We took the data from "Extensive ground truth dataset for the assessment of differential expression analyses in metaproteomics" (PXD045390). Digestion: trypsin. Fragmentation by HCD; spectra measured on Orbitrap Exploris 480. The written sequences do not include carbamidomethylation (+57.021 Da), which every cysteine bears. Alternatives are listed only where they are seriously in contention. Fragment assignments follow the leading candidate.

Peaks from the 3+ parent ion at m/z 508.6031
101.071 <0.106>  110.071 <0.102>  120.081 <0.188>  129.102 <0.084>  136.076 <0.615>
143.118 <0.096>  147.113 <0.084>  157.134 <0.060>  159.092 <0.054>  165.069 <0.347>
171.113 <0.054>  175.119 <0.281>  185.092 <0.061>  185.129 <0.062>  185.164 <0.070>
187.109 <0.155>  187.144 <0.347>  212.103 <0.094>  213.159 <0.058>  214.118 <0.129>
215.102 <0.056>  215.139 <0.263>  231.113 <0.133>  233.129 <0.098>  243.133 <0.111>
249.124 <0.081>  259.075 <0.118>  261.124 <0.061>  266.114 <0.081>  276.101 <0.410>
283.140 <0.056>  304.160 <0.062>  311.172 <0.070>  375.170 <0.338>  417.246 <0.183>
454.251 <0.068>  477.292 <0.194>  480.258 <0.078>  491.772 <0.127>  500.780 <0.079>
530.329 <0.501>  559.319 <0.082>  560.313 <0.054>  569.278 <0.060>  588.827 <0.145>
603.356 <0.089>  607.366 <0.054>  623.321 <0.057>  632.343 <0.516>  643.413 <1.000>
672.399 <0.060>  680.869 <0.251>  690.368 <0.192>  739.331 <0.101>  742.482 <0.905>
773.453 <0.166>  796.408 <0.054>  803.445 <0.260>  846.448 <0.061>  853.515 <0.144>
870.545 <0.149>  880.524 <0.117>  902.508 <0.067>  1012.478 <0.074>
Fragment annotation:
175.119 y(1)
607.366 y(4)
560.313 y(9)++
588.827 y(10)++
632.343 y(11)++
680.869 y(12)++
454.251 y(12)+++
261.124 b(2)
233.129 a(2)
101.071 imm Q
136.076 imm Y
Suggested sequence: YPSGQVLGDLYRR
Certainty: 99%
Could also be: n/a
Precursor mass error: -1.2 ppm
Explained intensity: 21%
Precursor neutral mass: 1522.787 Da
Residues the ladder does not order: Q5-D9, L10-R12
Probable co-eluting peptide: M[+15.9949]QVILLER (2+), giving b(2) 276.101, y(2) 304.160, b(3) 375.170, y(3) 417.246, y(4) 530.329, y(5) 643.413, y(6) 742.482, y(7) 870.545